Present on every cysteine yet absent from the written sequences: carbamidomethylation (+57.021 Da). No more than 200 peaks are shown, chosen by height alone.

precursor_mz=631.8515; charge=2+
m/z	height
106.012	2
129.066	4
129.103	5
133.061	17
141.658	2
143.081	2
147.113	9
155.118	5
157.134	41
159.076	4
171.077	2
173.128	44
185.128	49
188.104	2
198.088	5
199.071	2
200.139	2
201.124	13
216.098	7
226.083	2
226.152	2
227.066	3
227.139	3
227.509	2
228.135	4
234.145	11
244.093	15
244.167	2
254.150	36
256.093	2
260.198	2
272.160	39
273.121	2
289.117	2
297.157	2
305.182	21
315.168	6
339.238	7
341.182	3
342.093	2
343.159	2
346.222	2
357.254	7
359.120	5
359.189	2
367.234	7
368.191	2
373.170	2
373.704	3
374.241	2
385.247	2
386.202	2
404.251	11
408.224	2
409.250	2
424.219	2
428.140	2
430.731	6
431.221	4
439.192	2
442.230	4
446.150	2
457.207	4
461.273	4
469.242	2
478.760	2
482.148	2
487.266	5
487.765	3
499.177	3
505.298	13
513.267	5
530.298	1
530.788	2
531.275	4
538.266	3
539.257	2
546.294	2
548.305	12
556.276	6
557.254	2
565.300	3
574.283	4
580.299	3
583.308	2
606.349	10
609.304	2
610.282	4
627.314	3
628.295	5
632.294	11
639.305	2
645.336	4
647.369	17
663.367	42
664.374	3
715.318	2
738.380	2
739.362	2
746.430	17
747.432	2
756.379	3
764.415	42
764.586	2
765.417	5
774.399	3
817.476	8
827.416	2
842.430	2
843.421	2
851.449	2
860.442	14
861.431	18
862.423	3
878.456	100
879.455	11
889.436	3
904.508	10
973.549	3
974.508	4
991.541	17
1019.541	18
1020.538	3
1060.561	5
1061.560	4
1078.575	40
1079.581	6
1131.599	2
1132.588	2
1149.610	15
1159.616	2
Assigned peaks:
ion	m/z
y1	147.11
y2	234.15
y3	305.18
y4	404.25
y5	505.30
y6	606.35
y7	663.37
y8	764.42
y9	878.46
y10	991.54
y11	1078.58
y12	1149.61
b2	185.13
b3	272.16
b4	385.25
y1-H2O	129.10
y8-H2O²⁺	373.70
y9-H2O	860.44
y9-NH3	861.43
y9-H2O²⁺	430.73
y9-NH3²⁺	431.22
y10-NH3	974.51
y10-H2O²⁺	487.27
y11-H2O	1060.56
y11-H2O²⁺	530.79
y11-NH3²⁺	531.28
y12-H2O	1131.60
y12-NH3	1132.59
b3-H2O	254.15
b4-H2O	367.23
b6-NH3	583.31
b9-NH3	842.43
a2	157.13
a3	244.17
internal-AS	159.08
internal-SI-CO	173.13
internal-NT-CO	188.10
internal-NT-H2O	198.09
internal-IN-CO	200.14
internal-SI	201.12
internal-NT	216.10
internal-IN	228.14
internal-NTG	273.12
internal-SIN-H2O	297.16
internal-SIN	315.17
internal-ASIN	386.20
y10-H2O²⁺+i	487.77
y7+i	664.37
y8+i	765.42
y9+i	879.46
y11-H2O+i	1061.56
y11+i	1079.58
Putative peptide: LASINTGTTVASK
Posterior probability: 0.99
Other possibilities: none in contention
Elemental formula: C53H95N15O20
Monoisotopic mass: 1261.6878 Da
Matched intensity: 69%
Backbone bonds with an ion: 12 of 12
Protein's organism: Saccharomyces cerevisiae
Observed mass: 1261.688 Da
Cleavage: one end was not made by the enzyme
Residues whose order the peaks leave open: none

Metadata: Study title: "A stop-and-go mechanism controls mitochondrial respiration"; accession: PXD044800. Origin (species): Saccharomyces cerevisiae. Sample conditions: material: mitochondria. The peptides come from proteins digested with trypsin. What were the spectra measured on? Orbitrap Exploris 480.